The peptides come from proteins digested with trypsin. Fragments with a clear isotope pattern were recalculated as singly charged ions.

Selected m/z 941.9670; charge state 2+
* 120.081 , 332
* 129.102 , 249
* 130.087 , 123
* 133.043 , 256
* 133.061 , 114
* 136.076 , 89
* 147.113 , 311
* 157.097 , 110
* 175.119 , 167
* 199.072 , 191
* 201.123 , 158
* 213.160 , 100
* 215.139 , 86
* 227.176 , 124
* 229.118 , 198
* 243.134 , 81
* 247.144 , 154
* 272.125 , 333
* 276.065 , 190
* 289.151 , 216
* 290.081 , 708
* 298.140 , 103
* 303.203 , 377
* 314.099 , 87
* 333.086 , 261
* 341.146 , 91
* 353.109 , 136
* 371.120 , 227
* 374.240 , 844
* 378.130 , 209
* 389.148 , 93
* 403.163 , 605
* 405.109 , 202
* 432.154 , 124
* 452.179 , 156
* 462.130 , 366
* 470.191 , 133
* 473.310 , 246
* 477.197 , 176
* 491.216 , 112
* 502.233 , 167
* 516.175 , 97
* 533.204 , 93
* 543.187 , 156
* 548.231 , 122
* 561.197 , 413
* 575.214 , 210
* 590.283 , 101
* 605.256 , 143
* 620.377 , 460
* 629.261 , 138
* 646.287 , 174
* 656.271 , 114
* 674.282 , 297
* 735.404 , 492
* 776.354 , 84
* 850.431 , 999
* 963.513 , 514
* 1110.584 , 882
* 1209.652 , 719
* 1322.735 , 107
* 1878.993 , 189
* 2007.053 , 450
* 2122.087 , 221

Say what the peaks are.
120.08: imm(F)
129.10: a2
130.09: y1-NH3
133.04: imm(C(cam))
147.11: y1
157.10: b2
201.12: int LN[Deamidated]-CO
213.16: int IV
215.14: int EI-CO
229.12: int LN[Deamidated]
243.13: int EI
247.14: int VF
272.13: b3
276.07: int DC[Carbamidomethyl]
290.08: int C[Carbamidomethyl]E
303.20: y3
333.09: int GDC[Carbamidomethyl]
374.24: y4
378.13: int N[Deamidated]DF
403.16: int C[Carbamidomethyl]EI
405.11: int DC[Carbamidomethyl]E
432.15: b4
462.13: int GDC[Carbamidomethyl]E
473.31: y5
477.20: int N[Deamidated]DFV
491.22: int FLN[Deamidated]D
502.23: int C[Carbamidomethyl]EIV
533.20: a5
543.19: b5-H2O
561.20: b5
620.38: y6
646.29: a6
656.27: b6-H2O
674.28: b6
735.40: y7
850.43: y8
963.51: y9
1110.58: y10
1209.65: y11
1322.74: y12

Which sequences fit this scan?
* VGDC[Carbamidomethyl]EIVFLN[Deamidated]DFVAGVK	0.99

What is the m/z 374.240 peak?
Ion y4 is the peak at m/z 374.240: the last 4 residues (AGVK), charge 1+.

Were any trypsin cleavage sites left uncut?
None present.

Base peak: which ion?
The ion y8 accounts for m/z 850.431: the last 8 residues (NDFVAGVK), charge 1+.